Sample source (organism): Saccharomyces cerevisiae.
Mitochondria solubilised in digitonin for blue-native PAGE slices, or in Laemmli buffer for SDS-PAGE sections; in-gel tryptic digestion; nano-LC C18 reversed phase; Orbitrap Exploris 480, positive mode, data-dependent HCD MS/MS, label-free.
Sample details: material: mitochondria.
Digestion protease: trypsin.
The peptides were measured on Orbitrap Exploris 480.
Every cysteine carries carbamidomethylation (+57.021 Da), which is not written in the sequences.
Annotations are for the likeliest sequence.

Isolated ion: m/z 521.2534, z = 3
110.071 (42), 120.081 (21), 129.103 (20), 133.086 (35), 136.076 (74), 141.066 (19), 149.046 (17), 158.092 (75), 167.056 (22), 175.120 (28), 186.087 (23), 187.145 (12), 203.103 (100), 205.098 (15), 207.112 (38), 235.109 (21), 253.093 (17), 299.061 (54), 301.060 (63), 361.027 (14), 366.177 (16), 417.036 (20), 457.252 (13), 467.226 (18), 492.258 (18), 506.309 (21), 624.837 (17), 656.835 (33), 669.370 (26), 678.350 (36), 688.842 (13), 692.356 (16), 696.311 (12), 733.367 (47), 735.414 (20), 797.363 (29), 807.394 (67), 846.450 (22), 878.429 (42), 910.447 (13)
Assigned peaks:
ion	m/z
y1 +R	175.120
y5	696.311
y6 +T	797.363
y7 +I	910.447
y11(2+)	688.842
b2 +NA	186.087
y6-64	733.367
y7-64	846.450
y11-64(2+)	656.835
a2	158.092
imm(H)	110.071
Match: NATLDHITNM[Oxidation]IM[Oxidation]R
Certainty: high, 90%
Modifications: oxidation on M10 and oxidation on M12; Molecular formula: C63H108N20O22S2; Calculated mass: 1560.7388 Da; Mass error: -0.3 ppm; Share of listed intensity explained: 28%; Backbone bonds with an ion: 5 of 12; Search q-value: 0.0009; Residues the ladder does not order: N1-A2, T3-H6, N9-M12